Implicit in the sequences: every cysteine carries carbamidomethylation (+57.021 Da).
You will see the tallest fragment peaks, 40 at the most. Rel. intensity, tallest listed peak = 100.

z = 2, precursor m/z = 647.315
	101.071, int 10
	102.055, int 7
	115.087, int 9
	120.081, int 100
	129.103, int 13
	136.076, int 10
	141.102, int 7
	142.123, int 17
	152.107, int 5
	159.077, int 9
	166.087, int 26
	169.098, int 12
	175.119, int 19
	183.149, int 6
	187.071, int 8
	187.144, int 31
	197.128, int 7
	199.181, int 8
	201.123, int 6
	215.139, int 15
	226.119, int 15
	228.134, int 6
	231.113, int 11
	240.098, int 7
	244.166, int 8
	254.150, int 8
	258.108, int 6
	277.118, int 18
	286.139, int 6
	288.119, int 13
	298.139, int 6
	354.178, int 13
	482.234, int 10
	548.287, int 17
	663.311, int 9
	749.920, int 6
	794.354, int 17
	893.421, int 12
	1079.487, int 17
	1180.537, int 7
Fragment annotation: 175.119 -> y1, 548.287 -> y4, 663.311 -> y5, 794.354 -> y6, 893.421 -> y7, 1079.487 -> y9, 1180.537 -> y10, 215.139 -> b2, 197.128 -> b2-18, 254.150 -> b3-18, 187.144 -> a2, 244.166 -> a3, 286.139 -> internal-GEV, 288.119 -> internal-TGE, 102.055 -> imm E
Proposed sequence: ITGEVMDIMER (prob. 99%)
Matched intensity: 36% | Bond coverage: 7 of 10 | Neutral mass: 1292.615 Da

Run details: Organism of origin: Macrostomum lignano. The sample: strain: DV1. Digestion protease: trypsin. Spectra were acquired by HCD fragmentation; the instrument was Q Exactive.